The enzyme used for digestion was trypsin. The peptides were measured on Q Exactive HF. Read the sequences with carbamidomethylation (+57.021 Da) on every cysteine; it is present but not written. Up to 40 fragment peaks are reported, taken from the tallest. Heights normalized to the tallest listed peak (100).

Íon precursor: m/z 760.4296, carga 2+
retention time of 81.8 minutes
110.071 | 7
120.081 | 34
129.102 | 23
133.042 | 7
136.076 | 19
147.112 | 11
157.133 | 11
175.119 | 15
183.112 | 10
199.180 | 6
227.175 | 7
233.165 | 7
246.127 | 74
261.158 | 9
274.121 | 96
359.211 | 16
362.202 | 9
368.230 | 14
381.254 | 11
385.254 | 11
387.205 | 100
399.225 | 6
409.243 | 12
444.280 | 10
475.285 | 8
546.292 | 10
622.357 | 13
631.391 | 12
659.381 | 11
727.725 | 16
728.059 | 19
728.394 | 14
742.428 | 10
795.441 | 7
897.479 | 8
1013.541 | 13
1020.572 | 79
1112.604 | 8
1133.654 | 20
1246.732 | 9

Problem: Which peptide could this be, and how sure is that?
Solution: CLIIPTTVFITNK, probability 0.99

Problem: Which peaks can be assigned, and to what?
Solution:
- y1, 147.112
- y2, 261.158
- y3, 362.202
- y4, 475.285
- y5, 622.357
- y9, 1020.572
- y10, 1133.654
- y11, 1246.732
- b2, 274.121
- b3, 387.205
- y1-18, 129.102
- a1, 133.042
- a2, 246.127
- a3, 359.211
- LI-28 internal, 199.180
- LI internal, 227.175
- PTTV internal, 399.225
- PTTVF internal, 546.292
- imm(F), 120.081

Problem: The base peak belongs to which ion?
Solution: Peak m/z 387.205 -> b3: the first 3 residues (CLI), charge 1+.